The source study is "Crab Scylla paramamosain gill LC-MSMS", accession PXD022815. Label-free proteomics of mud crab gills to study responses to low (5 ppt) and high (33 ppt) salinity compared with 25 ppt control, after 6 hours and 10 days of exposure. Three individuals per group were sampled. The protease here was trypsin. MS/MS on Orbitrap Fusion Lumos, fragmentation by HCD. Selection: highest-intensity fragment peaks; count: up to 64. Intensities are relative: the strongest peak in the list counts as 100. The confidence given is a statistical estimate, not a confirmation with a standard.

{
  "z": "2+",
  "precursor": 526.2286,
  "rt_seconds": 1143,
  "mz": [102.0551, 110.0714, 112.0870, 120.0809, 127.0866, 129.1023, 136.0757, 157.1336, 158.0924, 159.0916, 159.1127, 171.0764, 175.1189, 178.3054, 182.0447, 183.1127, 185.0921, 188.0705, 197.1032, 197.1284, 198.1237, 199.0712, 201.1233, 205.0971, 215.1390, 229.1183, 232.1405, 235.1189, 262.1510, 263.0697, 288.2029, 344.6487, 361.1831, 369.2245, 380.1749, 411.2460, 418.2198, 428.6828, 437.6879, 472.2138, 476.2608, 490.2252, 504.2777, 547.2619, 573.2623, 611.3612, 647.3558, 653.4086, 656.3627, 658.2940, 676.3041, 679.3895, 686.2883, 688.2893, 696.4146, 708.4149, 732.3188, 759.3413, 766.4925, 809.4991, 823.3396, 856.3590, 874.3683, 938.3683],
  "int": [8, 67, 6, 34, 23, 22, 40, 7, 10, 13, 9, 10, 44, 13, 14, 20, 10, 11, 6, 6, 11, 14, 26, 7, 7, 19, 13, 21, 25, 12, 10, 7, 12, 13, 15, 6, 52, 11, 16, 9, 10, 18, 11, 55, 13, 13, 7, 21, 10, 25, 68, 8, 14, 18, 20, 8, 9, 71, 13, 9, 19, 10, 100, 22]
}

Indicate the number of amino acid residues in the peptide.
8 amino acid residues.

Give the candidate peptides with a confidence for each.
{"LDM[+15.9949]EEGRW": "almost certain"}

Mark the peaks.
874.3683 -> y7-CH4SO+; 759.3413 -> y6-CH4SO+; 676.3041 -> y5+; 547.2619 -> y4+; 418.2198 -> y3+; 201.1233 -> a2+; 658.2940 -> y5-H2O+; 938.3683 -> y7+; 823.3396 -> y6+; 229.1183 -> b2+; 159.0916 -> imm. W; 472.2138 -> int EEGR; 102.0551 -> imm. E; 205.0971 -> y1+; 112.0870 -> imm. R-NH3

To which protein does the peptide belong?
Tyrosinase copper-binding domain-containing protein (O3P69_004988, A0AAW0UDF1), residues 503 to 510; number of other genes with the same peptide: 1.

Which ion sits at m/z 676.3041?
m/z 676.3041 is identified as y5+, representing the last 5 residues (EEGRW), charge 1+.

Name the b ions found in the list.
b2.